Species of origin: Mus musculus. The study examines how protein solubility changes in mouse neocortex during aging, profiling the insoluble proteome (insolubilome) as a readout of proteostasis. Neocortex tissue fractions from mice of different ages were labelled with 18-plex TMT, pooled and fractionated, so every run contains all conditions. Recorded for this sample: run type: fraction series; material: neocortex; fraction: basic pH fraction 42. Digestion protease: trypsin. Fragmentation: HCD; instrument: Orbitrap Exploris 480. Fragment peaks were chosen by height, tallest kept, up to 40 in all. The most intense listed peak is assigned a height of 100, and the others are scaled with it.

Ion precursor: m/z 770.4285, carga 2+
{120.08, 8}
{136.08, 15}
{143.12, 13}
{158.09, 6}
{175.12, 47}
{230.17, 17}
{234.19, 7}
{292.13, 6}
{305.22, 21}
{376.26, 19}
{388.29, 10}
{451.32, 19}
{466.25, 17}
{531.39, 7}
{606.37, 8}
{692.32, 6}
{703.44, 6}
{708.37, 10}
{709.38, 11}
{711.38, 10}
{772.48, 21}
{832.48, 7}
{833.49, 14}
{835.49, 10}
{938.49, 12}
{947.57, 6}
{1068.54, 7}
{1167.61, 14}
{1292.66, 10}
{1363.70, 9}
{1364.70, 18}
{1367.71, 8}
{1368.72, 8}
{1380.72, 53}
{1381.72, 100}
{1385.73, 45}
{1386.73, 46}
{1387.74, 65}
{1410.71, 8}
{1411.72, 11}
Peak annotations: [(175.12, "y(1)"), (466.25, "y(3)"), (708.37, "y(5)"), (376.26, "b(1)"), (703.44, "b(4)"), (832.48, "b(5)"), (158.09, "y(1)-17"), (136.08, "Imm-Y"), (305.22, "cleaved tag")]
ID: [TMTpro]-AVEVELEYQR [almost certain, 99%]
Modifications: a TMTpro tag on the N-terminus; Theoretical neutral mass: 1538.8265 Da; Precursor error: +10.3 ppm; Share of listed intensity explained: 20%; Bond coverage: 5 of 9; Source protein: Disheveled-associated activator of morphogenesis 2 (Daam2, Q80U19); Order taken from the database: V2-V4, L6-E7, Y8-Q9